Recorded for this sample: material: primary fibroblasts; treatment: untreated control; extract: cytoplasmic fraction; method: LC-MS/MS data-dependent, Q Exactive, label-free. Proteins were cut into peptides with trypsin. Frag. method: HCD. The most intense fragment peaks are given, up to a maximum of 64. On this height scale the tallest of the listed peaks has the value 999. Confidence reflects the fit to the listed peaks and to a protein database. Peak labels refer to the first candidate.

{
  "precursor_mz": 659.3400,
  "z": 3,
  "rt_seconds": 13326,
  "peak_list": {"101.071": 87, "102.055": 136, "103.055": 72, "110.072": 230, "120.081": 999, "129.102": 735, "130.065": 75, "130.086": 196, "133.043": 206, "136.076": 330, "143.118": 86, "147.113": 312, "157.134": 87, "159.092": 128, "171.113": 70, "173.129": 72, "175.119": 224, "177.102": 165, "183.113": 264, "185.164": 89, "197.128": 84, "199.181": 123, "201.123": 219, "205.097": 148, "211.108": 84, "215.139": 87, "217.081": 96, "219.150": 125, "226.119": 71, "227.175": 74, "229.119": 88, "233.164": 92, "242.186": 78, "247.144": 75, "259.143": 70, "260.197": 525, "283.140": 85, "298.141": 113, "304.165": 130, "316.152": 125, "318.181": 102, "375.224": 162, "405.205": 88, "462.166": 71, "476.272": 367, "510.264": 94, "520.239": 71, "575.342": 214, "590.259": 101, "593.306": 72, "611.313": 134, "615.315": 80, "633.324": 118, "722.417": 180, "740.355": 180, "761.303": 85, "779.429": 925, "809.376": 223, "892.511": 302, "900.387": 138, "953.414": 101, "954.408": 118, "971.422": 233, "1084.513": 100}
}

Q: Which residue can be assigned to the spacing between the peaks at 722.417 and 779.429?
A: It works out to 57.012, which fits glycine (G) (residue mass 57.021).

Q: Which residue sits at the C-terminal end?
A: K (lysine).

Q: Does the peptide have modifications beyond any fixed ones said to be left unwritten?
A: Yes. What should be reported: cyclisation to pyroglutamate on the N-terminus and carbamidomethylation on C8.

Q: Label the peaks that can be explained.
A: imm F 120.081 | y7 779.429 | y1-18 129.102 | y2 260.197 | y4 476.272 | y1 147.113 | y8 892.511 | a2 183.113 | b9 971.422 | VT internal 201.123 | y5 575.342 | imm C(cam) 133.043 | y1-17 130.086 | y6 722.417 | b7 740.355 | GF-28 internal 177.102 | y3 375.224 | GF internal 205.097 | b8 900.387 | imm E 102.055 | b6 611.313 | GFV internal 304.165 | FV-28 internal 219.150 | VTD internal 316.152 | LL-28 internal 199.181 | b9-17 954.408 | VTD-18 internal 298.141 | LGF internal 318.181 | b9-18 953.414 | b10 1084.513 | TD internal 217.081 | b5 510.264 | DL internal 229.119 | imm Q 101.071 | LG-28 internal 143.118 | b2 211.108 | y2-18 242.186 | FV internal 247.144 | LL internal 227.175 | b6-18 593.306 | VT-28 internal 173.129 | TEC(cam)A internal 462.166 | LG internal 171.113

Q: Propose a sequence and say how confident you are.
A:
  (pyro)-QVGNKTEC(cam)ALLGFVTDLK: fairly confident, 90%